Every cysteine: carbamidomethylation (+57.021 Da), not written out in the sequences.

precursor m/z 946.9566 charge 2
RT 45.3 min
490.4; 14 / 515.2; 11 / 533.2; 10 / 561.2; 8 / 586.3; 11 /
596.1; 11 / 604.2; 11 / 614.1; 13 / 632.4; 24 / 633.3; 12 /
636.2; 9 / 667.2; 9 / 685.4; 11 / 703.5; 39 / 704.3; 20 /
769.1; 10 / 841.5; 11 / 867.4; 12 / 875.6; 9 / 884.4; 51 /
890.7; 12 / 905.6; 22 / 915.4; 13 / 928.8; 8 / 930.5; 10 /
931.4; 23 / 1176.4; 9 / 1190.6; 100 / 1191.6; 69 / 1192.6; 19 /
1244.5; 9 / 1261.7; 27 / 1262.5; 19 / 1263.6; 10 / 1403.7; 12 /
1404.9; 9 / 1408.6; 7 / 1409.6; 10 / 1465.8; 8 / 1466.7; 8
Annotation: 490.4 (y(5)), 1190.6 (y(11)), 596.1 (y(11)++), 1261.7 (y(12)), 1408.6 (y(13)), 1465.8 (y(14)), 769.1 (y(15)++), 632.4 (b(7)), 703.5 (b(8)), 1403.7 (b(14)), 685.4 (b(8)-H2O), 633.3 (b(7) isotope), 1191.6 (y(11) isotope), 1262.5 (y(12) isotope), 1404.9 (b(14) isotope), 1466.7 (y(14) isotope)
Best match: AAVDAGFAPNDM(+15.99)QVGQTGK
ID confidence: fairly high, 90%
Elemental formula: C79H125N23O29S; Calculated mass: 1891.8734 Da; Precursor error: +13.3 ppm; Cleavages seen: 6 of 18; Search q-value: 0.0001; Residues the ladder does not order: A1-D4, P9-V14, G15-K19

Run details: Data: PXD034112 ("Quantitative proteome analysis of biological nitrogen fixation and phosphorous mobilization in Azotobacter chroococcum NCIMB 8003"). Recorded for this sample: organism: Azotobacter chroococcum; strain: NCIMB 8003; material: cells. Enzyme: trypsin. Instrument = Orbitrap Fusion; fragmentation = CID. Fragment tolerance: 0.5 m/z.